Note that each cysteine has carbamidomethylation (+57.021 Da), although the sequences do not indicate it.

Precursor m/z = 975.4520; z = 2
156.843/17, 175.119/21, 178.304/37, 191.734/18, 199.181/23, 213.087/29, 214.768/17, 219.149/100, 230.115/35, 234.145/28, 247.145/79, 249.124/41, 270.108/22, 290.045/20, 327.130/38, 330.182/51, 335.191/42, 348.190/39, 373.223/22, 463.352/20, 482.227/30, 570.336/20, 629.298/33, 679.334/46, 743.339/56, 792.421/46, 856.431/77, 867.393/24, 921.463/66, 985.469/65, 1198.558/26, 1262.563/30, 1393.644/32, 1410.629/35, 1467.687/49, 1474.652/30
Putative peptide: VFTAGPDNYELNFM[Oxidation]TSK, 99%
Chemical formula: C87H128N20O29S | Calculated mass: 1948.8877 Da | Error: +0.9 ppm | Cleavages seen: 11 of 16
Peaks accounted for:
y2 234.145
y3 335.191
y4 482.227
y5 629.298
y6 743.339
y7 856.431
y8 985.469
y10 1262.563
y12 1474.652
b2 247.145
b3 348.190
y7-64 792.421
y8-64 921.463
b3-18 330.182
a2 219.149
PD internal 213.087
TAG internal 230.115
FT internal 249.124
GPD internal 270.108
PDN internal 327.130

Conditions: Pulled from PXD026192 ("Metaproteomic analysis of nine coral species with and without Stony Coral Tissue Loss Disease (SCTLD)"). Conditions of this sample: organism: Pseudodiploria clivosa; material: coral nubbin (tissue with skeleton). The peptides result from digestion with trypsin. Mass spectrometer: Orbitrap Fusion Lumos.